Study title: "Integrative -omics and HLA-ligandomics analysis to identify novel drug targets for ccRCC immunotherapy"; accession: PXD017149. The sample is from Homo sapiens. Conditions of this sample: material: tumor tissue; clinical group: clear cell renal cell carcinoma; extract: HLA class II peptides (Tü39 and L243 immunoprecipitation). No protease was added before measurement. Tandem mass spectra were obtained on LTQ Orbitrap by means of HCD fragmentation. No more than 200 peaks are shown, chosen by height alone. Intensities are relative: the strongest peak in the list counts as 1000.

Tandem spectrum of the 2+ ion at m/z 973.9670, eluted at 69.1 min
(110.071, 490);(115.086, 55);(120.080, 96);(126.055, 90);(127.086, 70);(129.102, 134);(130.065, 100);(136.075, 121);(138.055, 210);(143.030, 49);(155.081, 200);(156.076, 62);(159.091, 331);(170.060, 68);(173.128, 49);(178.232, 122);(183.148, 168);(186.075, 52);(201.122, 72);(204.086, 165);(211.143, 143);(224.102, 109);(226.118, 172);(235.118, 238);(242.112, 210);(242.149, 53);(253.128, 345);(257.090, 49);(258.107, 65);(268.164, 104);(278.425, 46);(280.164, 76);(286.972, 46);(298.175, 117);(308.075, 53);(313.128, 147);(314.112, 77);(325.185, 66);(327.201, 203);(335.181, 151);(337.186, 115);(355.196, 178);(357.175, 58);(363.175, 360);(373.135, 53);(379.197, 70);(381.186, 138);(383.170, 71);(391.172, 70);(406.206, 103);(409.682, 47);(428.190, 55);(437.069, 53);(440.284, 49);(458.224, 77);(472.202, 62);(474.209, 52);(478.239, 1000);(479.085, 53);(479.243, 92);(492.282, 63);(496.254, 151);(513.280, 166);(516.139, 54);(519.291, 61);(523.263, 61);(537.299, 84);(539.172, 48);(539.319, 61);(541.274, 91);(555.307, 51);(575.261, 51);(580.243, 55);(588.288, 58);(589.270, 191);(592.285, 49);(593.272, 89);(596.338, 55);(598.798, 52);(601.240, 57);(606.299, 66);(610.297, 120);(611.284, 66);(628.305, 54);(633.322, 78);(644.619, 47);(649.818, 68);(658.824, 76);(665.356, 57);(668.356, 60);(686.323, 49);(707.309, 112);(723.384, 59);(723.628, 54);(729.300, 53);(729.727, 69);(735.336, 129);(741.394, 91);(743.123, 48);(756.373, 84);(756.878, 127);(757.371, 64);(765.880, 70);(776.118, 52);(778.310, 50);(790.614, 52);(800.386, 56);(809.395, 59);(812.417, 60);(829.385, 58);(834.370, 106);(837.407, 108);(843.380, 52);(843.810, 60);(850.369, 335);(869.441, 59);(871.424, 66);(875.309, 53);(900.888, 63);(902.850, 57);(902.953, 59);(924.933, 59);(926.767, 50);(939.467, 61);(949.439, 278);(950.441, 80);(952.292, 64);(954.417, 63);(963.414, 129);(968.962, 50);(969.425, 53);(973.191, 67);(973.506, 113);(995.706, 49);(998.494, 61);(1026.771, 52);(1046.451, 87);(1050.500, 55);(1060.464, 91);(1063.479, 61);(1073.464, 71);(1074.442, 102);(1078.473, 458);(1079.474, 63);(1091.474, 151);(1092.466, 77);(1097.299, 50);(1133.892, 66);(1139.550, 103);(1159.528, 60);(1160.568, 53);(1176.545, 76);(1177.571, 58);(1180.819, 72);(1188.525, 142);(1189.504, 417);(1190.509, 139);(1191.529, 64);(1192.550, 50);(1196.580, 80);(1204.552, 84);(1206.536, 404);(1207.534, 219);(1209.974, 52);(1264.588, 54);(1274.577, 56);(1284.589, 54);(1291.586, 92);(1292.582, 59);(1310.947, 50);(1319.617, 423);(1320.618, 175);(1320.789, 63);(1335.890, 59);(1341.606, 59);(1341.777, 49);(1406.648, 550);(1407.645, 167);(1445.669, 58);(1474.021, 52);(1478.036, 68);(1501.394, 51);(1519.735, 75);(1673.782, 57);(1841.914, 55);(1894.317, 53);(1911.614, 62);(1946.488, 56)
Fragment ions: imm H (110.07); internal GP-CO (127.09); internal GP (155.08); imm W (159.09); internal LS-CO (173.13); internal PL-CO (183.15); internal LS (201.12); internal PL (211.14); internal SGP-H2O (224.10); internal QP (226.12); y2-H2O (235.12); internal SGP (242.11); internal LQ (242.15); y2 (253.13); internal QE (258.11); internal GPL (268.16); internal PLS-H2O (280.16); internal PLS (298.18); b3-H2O (313.13); internal SGPL (355.20); internal QEV (357.18); y3-H2O (363.18); internal DEQ (373.14); y3 (381.19); b4 (428.19); internal SLQE (458.22); internal QEVD (472.20); y4 (478.24); y4 13C (479.24); a5 (513.28); b5-H2O (523.26); internal PLSLQ (539.32); b5 (541.27); y5-NH3 (589.27); y5 (606.30); b6-H2O (610.30); b6 (628.31); internal PLSLQE (668.36); b7-H2O (723.38); y6 (735.34); b7 (741.39); y14-NH3(2+) (800.39); y15(2+) (837.41); y7 (850.37); b8 (869.44); y8 (949.44); y8 13C (950.44); b9 (998.49); y9-H2O (1060.46); y9 (1078.47); y9 13C (1079.47); y10-H2O (1188.53); y10-NH3 (1189.50); y10-NH3 13C (1190.51); y10 (1206.54); y10 13C (1207.53); y11 (1319.62); y11 13C (1320.62); y12 (1406.65); y12 13C (1407.65); y13 (1519.74)
ID: WSGPLSLQEVDEQPQHP
Assignment confidence: secure, 99%
Formula: C86H127N23O29
Monoisotopic mass: 1945.9170 Da
Protein match: Phosphatidylethanolamine-binding protein 1 (PEBP1, P30086)
Location: 8-24
Organism: Homo sapiens